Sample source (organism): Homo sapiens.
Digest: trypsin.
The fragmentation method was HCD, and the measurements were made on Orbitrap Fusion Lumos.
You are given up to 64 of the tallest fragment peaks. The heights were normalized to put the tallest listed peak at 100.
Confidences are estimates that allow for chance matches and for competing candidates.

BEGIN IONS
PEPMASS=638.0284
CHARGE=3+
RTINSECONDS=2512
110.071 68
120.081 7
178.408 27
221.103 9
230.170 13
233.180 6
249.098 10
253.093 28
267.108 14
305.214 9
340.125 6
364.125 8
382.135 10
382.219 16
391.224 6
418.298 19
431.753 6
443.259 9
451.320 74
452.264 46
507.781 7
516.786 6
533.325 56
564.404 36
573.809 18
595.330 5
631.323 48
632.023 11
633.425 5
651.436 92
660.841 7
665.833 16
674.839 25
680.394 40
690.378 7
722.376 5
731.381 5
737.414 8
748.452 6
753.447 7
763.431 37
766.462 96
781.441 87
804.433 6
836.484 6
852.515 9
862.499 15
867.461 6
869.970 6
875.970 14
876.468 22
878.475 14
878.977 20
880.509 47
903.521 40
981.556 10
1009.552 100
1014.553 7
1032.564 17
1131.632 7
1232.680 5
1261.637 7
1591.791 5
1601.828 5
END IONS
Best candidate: (tmtpro)-LDFTVEHDSLK(tmtpro) (0.99)
Modifications: a TMTpro tag on the N-terminus and a TMTpro tag on K11 | Precursor mass error: +1.8 ppm | Share of listed intensity explained: 85% | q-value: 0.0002 | Order not fixed by the main ion series: none
Annotation: immonium H (110.071), immonium F (120.081), EH-H2O internal (249.098), HD internal (253.093), EH internal (267.108), whole tag (305.214), HDS internal (340.125), EHD-H2O internal (364.125), EHD internal (382.135), b1 (418.298), y5-H2O^2 (443.259), y1 (451.320), y5^2 (452.264), y6-H2O^2 (507.781), y6^2 (516.786), b2 (533.325), y2 (564.404), b7^2 (573.809), b8^2 (631.323), parent-H2O^3 (632.023), y3-H2O (633.425), y3 (651.436), b9-H2O^2 (665.833), b9^2 (674.839), b3 (680.394), y9^2 (690.378), b10-H2O^2 (722.376), b10^2 (731.381), y4-H2O (748.452), a4 (753.447), b4-H2O (763.431), y4 (766.462), b4 (781.441), a5 (852.515), b5-H2O (862.499), b5 (880.509), y5 (903.521), a6 (981.556), b6 (1009.552), y6-H2O (1014.553), y6 (1032.564), y7 (1131.632), y8 (1232.680), b8 (1261.637)